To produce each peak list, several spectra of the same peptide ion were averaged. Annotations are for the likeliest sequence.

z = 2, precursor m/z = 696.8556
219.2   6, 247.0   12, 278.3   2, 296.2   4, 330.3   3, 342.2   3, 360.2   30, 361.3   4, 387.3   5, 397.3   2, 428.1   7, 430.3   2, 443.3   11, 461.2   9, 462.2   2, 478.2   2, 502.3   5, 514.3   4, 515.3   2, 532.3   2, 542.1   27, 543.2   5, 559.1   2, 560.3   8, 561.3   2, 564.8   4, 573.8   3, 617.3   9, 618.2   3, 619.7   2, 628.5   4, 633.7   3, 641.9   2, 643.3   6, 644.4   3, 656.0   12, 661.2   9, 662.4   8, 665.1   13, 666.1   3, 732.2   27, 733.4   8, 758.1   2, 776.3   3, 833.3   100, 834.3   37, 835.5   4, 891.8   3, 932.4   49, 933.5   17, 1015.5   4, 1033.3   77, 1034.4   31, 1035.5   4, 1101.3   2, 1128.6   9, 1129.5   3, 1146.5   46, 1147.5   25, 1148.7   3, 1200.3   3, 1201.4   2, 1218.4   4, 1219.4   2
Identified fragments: y3 at 387.3; y4 at 502.3; y5 at 617.3; y6 at 732.2; y7 at 833.3; y8 at 932.4; y9 at 1033.3; y10 at 1146.5; y10^2 at 573.8; b2 at 247.0; b3 at 360.2; b4 at 461.2; b5 at 560.3; b6 at 661.2; b7 at 776.3; b11 at 1218.4; y9-H2O at 1015.5; y10-H2O at 1128.6; b3-H2O at 342.2; b4-H2O at 443.3; b5-H2O at 542.1; b6-H2O at 643.3; a2 at 219.2; b3 isotope at 361.3; b4 isotope at 462.2; b5-H2O isotope at 543.2; b5 isotope at 561.3; y5 isotope at 618.2; b6-H2O isotope at 644.4; y7 isotope at 834.3; y8 isotope at 933.5; y9 isotope at 1034.4; y10 isotope at 1147.5; b11 isotope at 1219.4
Interpretation: M[Oxidation]VLTVTDDDLVR
Confidence: confident, 99%
Formula: C58H101N15O22S
Explained intensity: 84%
Source protein: Diaminopimelate epimerase (dapF, P0A6K1)
Protein positions: 104-115

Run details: Taxon: Escherichia coli. How were the ions fragmented? By CID. Low-resolution MS/MS; allow 0.5 m/z on fragment masses.